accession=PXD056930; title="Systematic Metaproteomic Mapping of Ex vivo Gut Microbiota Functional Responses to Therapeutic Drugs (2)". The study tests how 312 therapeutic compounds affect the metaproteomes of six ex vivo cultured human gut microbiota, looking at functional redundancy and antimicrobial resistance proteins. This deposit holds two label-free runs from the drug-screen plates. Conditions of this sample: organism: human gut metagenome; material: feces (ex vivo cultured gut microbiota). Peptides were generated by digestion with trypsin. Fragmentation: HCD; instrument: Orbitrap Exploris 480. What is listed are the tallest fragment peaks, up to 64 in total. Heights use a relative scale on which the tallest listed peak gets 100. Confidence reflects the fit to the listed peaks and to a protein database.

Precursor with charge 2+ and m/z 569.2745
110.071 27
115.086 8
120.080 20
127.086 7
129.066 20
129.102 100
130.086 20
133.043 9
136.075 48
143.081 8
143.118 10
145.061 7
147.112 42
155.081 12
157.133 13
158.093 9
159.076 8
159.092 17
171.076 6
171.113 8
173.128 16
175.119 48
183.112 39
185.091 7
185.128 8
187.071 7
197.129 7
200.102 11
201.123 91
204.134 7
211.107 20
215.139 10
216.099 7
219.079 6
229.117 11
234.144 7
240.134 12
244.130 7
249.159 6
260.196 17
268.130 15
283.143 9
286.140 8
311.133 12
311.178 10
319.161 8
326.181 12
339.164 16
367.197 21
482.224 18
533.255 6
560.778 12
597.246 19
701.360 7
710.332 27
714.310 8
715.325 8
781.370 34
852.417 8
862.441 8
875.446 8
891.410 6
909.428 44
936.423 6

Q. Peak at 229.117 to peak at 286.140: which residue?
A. The separation is 57.023, consistent with glycine (G) at residue mass 57.021.

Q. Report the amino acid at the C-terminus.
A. K, lysine.

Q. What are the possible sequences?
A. EVGAALDDGYK
Est. probability: 0.99

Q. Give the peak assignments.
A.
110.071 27 none
115.086 8 int. AA-CO
120.080 20 none
127.086 7 none
129.066 20 int. GA
129.102 100 y1-H2O
130.086 20 y1-NH3
133.043 9 none
136.075 48 imm Y
143.081 8 int. AA
143.118 10 none
145.061 7 none
147.112 42 y1
155.081 12 none
157.133 13 int. AL-CO
158.093 9 none
159.076 8 none
159.092 17 none
171.076 6 none
171.113 8 none
173.128 16 none
175.119 48 none
183.112 39 none
185.091 7 none
185.128 8 int. AL
187.071 7 none
197.129 7 none
200.102 11 int. GAA
201.123 91 a2
204.134 7 none
211.107 20 b2-H2O
215.139 10 none
216.099 7 none
219.079 6 none
229.117 11 b2
234.144 7 none
240.134 12 none
244.130 7 none
249.159 6 none
260.196 17 none
268.130 15 b3-H2O
283.143 9 none
286.140 8 b3
311.133 12 none
311.178 10 none
319.161 8 none
326.181 12 none
339.164 16 b4-H2O
367.197 21 y3
482.224 18 y4
533.255 6 none
560.778 12 none
597.246 19 y5
701.360 7 none
710.332 27 y6
714.310 8 none
715.325 8 none
781.370 34 y7
852.417 8 none
862.441 8 none
875.446 8 none
891.410 6 y9-H2O
909.428 44 y9
936.423 6 none

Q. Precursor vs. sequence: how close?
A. We calculate m/z 569.2748, so the error is -0.5 ppm.